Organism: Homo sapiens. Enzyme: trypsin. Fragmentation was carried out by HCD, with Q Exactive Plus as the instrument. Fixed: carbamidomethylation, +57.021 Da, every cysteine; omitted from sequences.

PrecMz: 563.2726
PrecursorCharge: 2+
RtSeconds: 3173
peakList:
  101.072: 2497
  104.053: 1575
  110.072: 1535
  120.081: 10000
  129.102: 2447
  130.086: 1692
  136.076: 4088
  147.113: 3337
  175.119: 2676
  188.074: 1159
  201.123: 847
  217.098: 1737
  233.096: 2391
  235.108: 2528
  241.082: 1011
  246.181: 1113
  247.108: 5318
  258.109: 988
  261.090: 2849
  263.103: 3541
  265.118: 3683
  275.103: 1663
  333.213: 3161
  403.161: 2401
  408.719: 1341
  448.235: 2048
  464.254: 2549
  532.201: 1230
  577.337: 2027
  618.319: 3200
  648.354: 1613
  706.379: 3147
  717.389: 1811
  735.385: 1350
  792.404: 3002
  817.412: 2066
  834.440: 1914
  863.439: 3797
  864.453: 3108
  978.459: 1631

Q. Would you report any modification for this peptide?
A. The answer is no.

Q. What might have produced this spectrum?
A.
#1 FDAGSGMATIR - high

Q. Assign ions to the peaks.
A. 120.081 is immonium F; 863.439 is y9; 263.103 is b2; 792.404 is y8; 175.119 is y1; 235.108 is a2; 978.459 is y10; 648.354 is y6; 104.053 is immonium M; 735.385 is y7
Probably co-isolated: EYQELMSVK (2+), giving 147.113 is y1; 246.181 is y2; 333.213 is y3; 464.254 is y4; 577.337 is y5; 706.379 is y6; 834.440 is y7